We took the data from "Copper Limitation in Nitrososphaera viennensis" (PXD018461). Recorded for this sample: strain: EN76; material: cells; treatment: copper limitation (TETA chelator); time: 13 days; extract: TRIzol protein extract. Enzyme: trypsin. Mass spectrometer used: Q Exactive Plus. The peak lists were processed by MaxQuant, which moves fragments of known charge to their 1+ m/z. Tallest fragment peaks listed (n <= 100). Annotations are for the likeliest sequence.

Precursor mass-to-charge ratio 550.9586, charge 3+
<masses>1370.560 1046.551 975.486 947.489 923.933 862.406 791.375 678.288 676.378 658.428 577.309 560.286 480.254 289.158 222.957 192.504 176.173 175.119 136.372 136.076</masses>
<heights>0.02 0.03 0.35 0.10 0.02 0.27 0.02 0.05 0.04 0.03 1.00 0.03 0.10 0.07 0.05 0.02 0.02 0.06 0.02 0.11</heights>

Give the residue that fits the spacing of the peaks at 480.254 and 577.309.
The spacing comes out at 97.055. That corresponds to proline (P), residue mass 97.053.

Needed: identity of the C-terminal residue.
The residue is arginine (R).

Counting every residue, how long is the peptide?
Its length is 14 residues.

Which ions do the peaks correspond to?
577.309 → y5
975.486 → b8
862.406 → b7
136.076 → imm Y
947.489 → a8
480.254 → y4
289.158 → y5(2+)
175.119 → y1
678.288 → b5
676.378 → y6
560.286 → y5-NH3
791.375 → b6

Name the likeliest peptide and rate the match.
#1 YERNDLALVPGTFR (prob. 99%)

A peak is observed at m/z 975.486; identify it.
The ion b8 accounts for m/z 975.486: the first 8 residues (YERNDLAL), charge 1+.